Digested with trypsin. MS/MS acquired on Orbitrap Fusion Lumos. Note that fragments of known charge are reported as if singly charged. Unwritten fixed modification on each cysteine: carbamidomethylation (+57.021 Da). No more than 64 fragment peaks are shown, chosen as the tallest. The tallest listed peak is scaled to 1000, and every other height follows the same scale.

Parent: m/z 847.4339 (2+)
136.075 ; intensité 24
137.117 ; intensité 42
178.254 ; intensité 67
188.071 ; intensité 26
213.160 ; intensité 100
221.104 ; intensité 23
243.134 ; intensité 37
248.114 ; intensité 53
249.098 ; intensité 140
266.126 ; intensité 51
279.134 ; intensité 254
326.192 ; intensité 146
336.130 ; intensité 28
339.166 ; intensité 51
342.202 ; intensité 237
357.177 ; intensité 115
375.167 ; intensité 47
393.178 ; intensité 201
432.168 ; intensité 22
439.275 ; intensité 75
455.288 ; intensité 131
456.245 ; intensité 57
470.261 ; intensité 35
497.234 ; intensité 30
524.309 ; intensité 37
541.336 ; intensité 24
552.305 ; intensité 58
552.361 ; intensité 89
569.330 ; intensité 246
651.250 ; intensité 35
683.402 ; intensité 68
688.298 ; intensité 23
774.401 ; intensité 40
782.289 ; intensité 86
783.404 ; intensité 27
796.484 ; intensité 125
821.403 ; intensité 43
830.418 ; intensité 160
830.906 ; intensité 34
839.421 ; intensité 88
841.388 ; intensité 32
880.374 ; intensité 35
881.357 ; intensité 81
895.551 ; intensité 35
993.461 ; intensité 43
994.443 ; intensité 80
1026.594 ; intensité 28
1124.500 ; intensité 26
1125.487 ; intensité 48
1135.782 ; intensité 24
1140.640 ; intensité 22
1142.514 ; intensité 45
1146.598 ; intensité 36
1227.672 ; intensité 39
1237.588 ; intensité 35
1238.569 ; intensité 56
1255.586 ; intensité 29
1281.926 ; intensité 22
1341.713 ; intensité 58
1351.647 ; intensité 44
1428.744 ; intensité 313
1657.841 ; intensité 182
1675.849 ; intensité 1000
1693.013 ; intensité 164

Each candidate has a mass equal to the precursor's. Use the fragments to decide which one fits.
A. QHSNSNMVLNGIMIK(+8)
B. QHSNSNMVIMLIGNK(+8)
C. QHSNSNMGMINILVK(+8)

Option B.

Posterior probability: 99%
Matched peaks: {"y1-H2O": 137.12, "b2-H2O": 248.11, "b2-NH3": 249.10, "b2": 266.13, "y3": 326.19, "b3-NH3": 336.13, "y4": 439.28, "b9-H2O²⁺": 497.23, "y5": 552.36, "b6-NH3": 651.25, "y6": 683.40, "y14-H2O²⁺": 774.40, "b7-NH3": 782.29, "y14²⁺": 783.40, "y7": 796.48, "b8-H2O": 880.37, "b8-NH3": 881.36, "y8": 895.55, "b9-H2O": 993.46, "b9-NH3": 994.44, "y9": 1026.59, "b10-H2O": 1124.50, "b10-NH3": 1125.49, "y10": 1140.64, "b10": 1142.51, "y11": 1227.67, "b11-H2O": 1237.59, "b11-NH3": 1238.57, "b11": 1255.59, "y12": 1341.71, "b12-NH3": 1351.65, "y13": 1428.74}